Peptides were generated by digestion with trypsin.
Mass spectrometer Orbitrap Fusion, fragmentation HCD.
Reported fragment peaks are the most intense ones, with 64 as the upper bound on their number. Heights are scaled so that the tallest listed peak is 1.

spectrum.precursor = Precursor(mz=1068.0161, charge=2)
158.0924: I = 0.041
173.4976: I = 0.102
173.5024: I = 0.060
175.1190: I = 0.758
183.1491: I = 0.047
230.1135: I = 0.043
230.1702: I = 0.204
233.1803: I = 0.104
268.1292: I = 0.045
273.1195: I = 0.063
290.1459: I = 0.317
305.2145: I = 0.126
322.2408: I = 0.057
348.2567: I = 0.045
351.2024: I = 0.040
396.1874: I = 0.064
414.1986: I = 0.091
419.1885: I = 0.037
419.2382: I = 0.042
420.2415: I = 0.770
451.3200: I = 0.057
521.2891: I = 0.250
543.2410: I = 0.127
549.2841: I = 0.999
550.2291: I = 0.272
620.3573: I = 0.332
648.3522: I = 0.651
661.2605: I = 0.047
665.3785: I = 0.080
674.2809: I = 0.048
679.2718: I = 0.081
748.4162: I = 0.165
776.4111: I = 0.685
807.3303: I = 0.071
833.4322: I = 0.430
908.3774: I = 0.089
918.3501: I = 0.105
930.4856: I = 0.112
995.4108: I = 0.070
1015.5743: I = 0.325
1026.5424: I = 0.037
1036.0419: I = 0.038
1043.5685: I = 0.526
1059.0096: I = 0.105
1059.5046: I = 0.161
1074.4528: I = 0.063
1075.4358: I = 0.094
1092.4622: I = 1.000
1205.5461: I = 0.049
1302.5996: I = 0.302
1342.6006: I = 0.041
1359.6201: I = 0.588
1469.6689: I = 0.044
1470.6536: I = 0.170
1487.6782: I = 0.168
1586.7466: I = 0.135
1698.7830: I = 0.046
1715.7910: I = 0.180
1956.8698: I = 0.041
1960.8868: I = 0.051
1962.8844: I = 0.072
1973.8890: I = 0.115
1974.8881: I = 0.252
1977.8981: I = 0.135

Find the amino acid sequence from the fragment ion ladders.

The precursor m/z of 1068.0161 at charge 2+ translates to a neutral mass of 2134.018 Da.

Beginning at water plus a proton (19.018), read the y ions from the C-terminus:
y1 175.1190: +156.1012 = R
y2 290.1459: +115.0269 = D
y3 419.1885: +129.0426 = E
y4 550.2291: +131.0406 = M
y5 679.2718: +129.0427 = E
y6 807.3303: +128.0585 = Q
y7 908.3774: +101.0471 = T
y8 995.4108: +87.0334 = S
y9 1092.4622: +97.0514 = P
y10 1205.5461: +113.0839 = L/I
y11 1302.5996: +97.0535 = P
y12 1359.6201: +57.0205 = G
y13 1487.6782: +128.0581 = Q
y14 1586.7466: +99.0684 = V
y15 1715.7910: +129.0444 = E
From: last y ion; to: whole peptide (MH+); difference: 419.23 = D with the terminal +304.21

b ions, from the N-terminus, starting at a proton (1.007):
b1 420.2415: +419.2342 = D with the terminal +304.21
b2 549.2841: +129.0426 = E
b3 648.3522: +99.0681 = V
b4 776.4111: +128.0589 = Q
b5 833.4322: +57.0211 = G
b6 930.4856: +97.0534 = P
b7 1043.5685: +113.0829 = L/I

For the matched peptide, [TMTpro]-DEVQGPIPSTQEMEDR, the calculated mass is 2134.017 Da. The ladders do not distinguish L from I.

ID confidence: 0.99
Assignments:
y9+ 1092.46
b2+ 549.28
b1+ 420.24
y1+ 175.12
b4+ 776.41
b3+ 648.35
y12+ 1359.62
b7+ 1043.57
b5+ 833.43
a3+ 620.36
a7+ 1015.57
y2+ 290.15
y11+ 1302.60
y4+ 550.23
a2+ 521.29
y15+ 1715.79
y13-NH3+ 1470.65
y13+ 1487.68
a4+ 748.42
precursor-NH3++ 1059.50
y14+ 1586.75
int PSTQE 543.24
intact tag 305.21
b6+ 930.49
precursor-H2O++ 1059.01
y9-NH3+ 1075.44
int EVQG 414.20
y7+ 908.38
y5+ 679.27
y6+ 807.33
y8+ 995.41
y2-NH3+ 273.12
y9-H2O+ 1074.45
y10+ 1205.55
int PSTQEM 674.28
y5-H2O+ 661.26
y13-H2O+ 1469.67
int TQ 230.11
y12-NH3+ 1342.60
y1-NH3+ 158.09
y3+ 419.19
b7-NH3+ 1026.54